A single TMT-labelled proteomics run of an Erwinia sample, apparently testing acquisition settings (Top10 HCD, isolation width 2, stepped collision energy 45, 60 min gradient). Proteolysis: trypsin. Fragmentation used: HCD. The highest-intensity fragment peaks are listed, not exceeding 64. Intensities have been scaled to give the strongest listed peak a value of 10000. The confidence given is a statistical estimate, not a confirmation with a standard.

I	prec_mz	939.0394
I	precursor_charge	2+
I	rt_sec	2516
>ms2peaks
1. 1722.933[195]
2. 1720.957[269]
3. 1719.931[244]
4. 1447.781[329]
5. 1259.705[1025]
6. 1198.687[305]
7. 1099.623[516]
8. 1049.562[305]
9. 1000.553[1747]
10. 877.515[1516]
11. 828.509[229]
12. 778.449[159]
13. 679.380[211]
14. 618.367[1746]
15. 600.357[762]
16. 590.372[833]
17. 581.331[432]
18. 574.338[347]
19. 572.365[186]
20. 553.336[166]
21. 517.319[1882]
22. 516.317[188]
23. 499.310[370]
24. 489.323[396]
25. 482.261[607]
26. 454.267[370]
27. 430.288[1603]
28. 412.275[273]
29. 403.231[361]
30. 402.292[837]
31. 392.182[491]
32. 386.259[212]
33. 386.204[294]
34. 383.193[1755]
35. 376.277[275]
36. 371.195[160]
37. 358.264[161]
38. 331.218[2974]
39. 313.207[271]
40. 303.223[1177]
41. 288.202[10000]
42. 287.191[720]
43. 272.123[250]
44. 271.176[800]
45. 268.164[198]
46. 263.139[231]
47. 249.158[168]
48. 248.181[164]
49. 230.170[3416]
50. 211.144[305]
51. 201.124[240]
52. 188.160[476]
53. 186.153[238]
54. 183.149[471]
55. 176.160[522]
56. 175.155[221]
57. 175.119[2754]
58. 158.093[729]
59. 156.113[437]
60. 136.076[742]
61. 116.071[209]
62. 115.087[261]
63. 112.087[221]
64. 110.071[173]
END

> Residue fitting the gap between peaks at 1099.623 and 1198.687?
The observed gap, 99.064, agrees with the residue mass of valine (V), 99.068.

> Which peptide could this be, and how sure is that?
1. (tmt)-TVSTPLGDVVYLDLR (firm)

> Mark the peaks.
{"Imm-R-NH3": 112.087, "Imm-Y": 136.076, "y1-NH3": 158.093, "y1": 175.119, "int(PL-CO)": 183.149, "int(PL)": 211.144, "intact tag": 230.170, "int(VY)": 263.139, "int(PLG)": 268.164, "y2-NH3": 271.176, "int(GDV)": 272.123, "y2": 288.202, "a1": 303.223, "b1": 331.218, "int(GDVV)": 371.195, "int(PLGD)": 383.193, "y3-NH3": 386.204, "int(YLD)": 392.182, "a2": 402.292, "y3": 403.231, "b2-H2O": 412.275, "b2": 430.288, "int(PLGDV)": 482.261, "a3": 489.323, "b3-H2O": 499.310, "y4": 516.317, "b3": 517.319, "int(PLGDVV)": 581.331, "a4": 590.372, "b4-H2O": 600.357, "b4": 618.367, "y5": 679.380, "y6": 778.449, "b6": 828.509, "y7": 877.515, "b8": 1000.553, "y9": 1049.562, "b9": 1099.623, "b10": 1198.687, "y11": 1259.705, "y13": 1447.781}

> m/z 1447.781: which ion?
At m/z 1447.781 the ion is y13, which denotes the last 13 residues (STPLGDVVYLDLR), charge 1+.

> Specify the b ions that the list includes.
b1, b2, b3, b4, b6, b8, b9 and b10.

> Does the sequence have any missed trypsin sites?
No site was missed.